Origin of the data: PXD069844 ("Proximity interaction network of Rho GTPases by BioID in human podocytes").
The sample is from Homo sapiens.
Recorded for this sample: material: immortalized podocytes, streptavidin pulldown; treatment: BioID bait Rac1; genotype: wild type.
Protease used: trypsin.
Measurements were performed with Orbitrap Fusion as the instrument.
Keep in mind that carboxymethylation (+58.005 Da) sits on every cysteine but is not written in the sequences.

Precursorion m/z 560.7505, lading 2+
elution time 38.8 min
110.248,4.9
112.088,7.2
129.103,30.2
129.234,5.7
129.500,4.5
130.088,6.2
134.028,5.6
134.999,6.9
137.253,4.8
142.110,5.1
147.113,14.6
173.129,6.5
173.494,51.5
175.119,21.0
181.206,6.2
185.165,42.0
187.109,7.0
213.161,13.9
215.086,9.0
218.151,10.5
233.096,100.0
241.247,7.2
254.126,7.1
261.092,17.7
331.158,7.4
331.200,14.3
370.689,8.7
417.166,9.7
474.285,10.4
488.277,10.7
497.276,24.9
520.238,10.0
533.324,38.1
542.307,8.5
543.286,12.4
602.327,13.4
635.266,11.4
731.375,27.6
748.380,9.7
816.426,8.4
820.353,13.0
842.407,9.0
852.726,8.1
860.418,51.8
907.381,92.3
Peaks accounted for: [(147.113, "y1 +K"), (218.151, "y2 +A"), (488.277, "y5 +NGV"), (602.327, "y6 +N"), (731.375, "y7 +E"), (860.418, "y8 +E"), (261.092, "b2 +CV"), (129.103, "y1-18"), (130.088, "y1-17"), (842.407, "y8-18"), (134.028, "a1"), (233.096, "a2")]
Call: CVEENNGVAK
Probability correct: 99%
Formula: C44H73N13O19S; Monoisotopic mass: 1119.4866 Da; Error: -0.2 ppm; Intensity explained: 37%; Bonds covered: 6 of 9; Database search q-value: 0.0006; Organism: Homo sapiens; Precursor neutral mass: 1119.486 Da; Order not fixed by the main ion series: C1-V2, N6-V8